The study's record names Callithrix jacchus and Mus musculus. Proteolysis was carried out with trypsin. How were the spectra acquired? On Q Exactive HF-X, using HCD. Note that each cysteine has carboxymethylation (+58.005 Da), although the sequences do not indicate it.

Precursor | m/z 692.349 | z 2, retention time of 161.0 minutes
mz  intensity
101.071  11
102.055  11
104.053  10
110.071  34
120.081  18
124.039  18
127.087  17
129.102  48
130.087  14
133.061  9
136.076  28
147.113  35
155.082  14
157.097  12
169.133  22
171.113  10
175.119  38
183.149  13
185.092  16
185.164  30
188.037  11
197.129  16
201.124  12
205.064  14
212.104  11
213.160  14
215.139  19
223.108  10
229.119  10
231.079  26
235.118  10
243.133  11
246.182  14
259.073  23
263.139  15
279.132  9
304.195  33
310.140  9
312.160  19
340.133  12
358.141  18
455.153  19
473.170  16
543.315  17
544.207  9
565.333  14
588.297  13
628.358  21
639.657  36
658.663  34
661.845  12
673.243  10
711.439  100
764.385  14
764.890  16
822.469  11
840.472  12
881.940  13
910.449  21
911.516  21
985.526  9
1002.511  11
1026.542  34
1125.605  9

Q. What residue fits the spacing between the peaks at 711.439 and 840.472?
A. The gap is 129.033, which matches glutamate (E), residue mass 129.043.

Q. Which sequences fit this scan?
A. CPVDAEPPATVVK (0.90)

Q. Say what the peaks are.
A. 102.06 [Imm-E] | 129.10 [y1-H2O] | 130.09 [y1-NH3] | 147.11 [y1] | 231.08 [a2] | 246.18 [y2] | 259.07 [b2] | 340.13 [b3-H2O] | 358.14 [b3] | 455.15 [b4-H2O] | 473.17 [b4] | 544.21 [b5] | 565.33 [PPATVV internal] | 673.24 [b6] | 711.44 [y7] | 822.47 [y8-H2O] | 840.47 [y8] | 911.52 [y9] | 1026.54 [y10] | 1125.61 [y11]

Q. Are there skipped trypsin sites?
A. No missed sites.